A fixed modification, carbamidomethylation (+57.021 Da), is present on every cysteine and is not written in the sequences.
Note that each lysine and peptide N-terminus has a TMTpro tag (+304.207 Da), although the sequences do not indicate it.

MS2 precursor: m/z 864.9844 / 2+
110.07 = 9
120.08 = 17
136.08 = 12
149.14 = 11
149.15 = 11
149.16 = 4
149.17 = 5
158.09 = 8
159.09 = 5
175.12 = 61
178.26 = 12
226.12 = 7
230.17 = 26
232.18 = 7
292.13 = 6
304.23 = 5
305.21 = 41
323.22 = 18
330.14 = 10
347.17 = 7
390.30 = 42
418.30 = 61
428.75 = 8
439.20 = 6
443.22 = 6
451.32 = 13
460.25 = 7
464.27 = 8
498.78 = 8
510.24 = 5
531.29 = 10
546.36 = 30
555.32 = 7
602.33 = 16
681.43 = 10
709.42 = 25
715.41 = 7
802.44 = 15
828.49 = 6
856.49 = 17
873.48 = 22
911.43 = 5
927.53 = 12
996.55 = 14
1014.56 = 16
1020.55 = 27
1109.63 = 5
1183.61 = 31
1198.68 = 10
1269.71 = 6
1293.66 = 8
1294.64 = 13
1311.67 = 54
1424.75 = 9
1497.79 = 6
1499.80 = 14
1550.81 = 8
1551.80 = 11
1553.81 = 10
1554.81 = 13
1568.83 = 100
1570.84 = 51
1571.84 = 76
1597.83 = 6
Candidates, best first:
- IQYFASIAAIGDR 99%
Mods: only the fixed ones
Calculated monoisotopic mass: 1727.9531 Da
Mass error: +0.7 ppm
Explained intensity: 58%
Taxon: Mus musculus
Precursor neutral mass: 1727.954 Da
Order not shown by the fragments: G11-D12
Fragment ions:
110.07 = 9 (?)
120.08 = 17 (imm(F))
136.08 = 12 (imm(Y))
149.14 = 11 (?)
149.15 = 11 (?)
149.16 = 4 (?)
149.17 = 5 (?)
158.09 = 8 (y1-NH3)
159.09 = 5 (?)
175.12 = 61 (y1)
178.26 = 12 (?)
226.12 = 7 (?)
230.17 = 26 (?)
232.18 = 7 (?)
292.13 = 6 (QY internal)
304.23 = 5 (?)
305.21 = 41 (tag ion)
323.22 = 18 (?)
330.14 = 10 (y3-NH3)
347.17 = 7 (y3)
390.30 = 42 (a1)
418.30 = 61 (b1)
428.75 = 8 (?)
439.20 = 6 (QYF internal)
443.22 = 6 (y4-NH3)
451.32 = 13 (?)
460.25 = 7 (y4)
464.27 = 8 (?)
498.78 = 8 (?)
510.24 = 5 (QYFA internal)
531.29 = 10 (y5)
546.36 = 30 (b2)
555.32 = 7 (?)
602.33 = 16 (y6)
681.43 = 10 (a3)
709.42 = 25 (b3)
715.41 = 7 (y7)
802.44 = 15 (y8)
828.49 = 6 (a4)
856.49 = 17 (b4)
873.48 = 22 (y9)
911.43 = 5 (?)
927.53 = 12 (b5)
996.55 = 14 (b6-H2O)
1014.56 = 16 (b6)
1020.55 = 27 (y10)
1109.63 = 5 (b7-H2O)
1183.61 = 31 (y11)
1198.68 = 10 (b8)
1269.71 = 6 (b9)
1293.66 = 8 (y12-H2O)
1294.64 = 13 (y12-NH3)
1311.67 = 54 (y12)
1424.75 = 9 (?)
1497.79 = 6 (?)
1499.80 = 14 (?)
1550.81 = 8 (?)
1551.80 = 11 (?)
1553.81 = 10 (?)
1554.81 = 13 (?)
1568.83 = 100 (?)
1570.84 = 51 (?)
1571.84 = 76 (?)
1597.83 = 6 (?)

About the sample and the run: Organism of origin: Mus musculus. Heart tissue was minced, homogenized and lysed in 9 M urea, 50 mM Tris pH 8 with phosphatase and protease inhibitors. LC-MS/MS was run on an Orbitrap Fusion Lumos. Conditions of this sample: material: heart. The enzyme used for digestion was trypsin. Instrument used: Orbitrap Fusion Lumos. Fragmentation used: HCD.